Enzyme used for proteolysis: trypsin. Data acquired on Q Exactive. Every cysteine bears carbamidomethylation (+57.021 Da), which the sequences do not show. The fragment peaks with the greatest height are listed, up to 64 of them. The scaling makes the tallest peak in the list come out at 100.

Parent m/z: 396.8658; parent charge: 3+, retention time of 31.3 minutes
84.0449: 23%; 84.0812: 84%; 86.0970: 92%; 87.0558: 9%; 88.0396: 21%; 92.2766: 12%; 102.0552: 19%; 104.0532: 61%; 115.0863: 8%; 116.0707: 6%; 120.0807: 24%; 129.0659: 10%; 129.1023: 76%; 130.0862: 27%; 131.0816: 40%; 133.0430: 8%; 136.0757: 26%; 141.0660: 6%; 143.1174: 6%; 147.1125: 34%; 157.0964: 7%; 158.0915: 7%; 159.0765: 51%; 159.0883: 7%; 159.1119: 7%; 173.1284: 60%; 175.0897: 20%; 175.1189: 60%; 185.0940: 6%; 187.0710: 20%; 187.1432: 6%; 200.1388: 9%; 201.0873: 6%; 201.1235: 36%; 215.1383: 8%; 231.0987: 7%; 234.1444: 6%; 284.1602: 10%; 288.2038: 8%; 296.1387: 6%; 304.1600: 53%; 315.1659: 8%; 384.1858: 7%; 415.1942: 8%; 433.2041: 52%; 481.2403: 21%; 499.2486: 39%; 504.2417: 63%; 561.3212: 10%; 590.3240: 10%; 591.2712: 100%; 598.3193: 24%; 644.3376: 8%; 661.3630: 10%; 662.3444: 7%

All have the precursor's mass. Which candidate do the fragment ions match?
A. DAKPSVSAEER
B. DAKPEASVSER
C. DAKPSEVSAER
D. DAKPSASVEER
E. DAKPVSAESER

The answer is A. For the b and y ions, the match counts are 10 for A, 4 for B, 5 for C, 6 for D and 7 for E.

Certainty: almost certain, 99%
Fragment assignments: 84.04 = immonium E-H2O, 84.08 = immonium K-NH3, 88.04 = a(1), 102.06 = immonium E, 158.09 = y(1)-NH3, 159.08 = a(2), 175.12 = y(1), 187.07 = b(2), 284.16 = internal PSV, 296.14 = y(5)^2, 304.16 = y(2), 315.17 = b(3), 415.19 = y(3)-H2O, 433.20 = y(3), 481.24 = b(5)-H2O, 499.25 = b(5), 504.24 = y(4), 591.27 = y(5), 598.32 = b(6)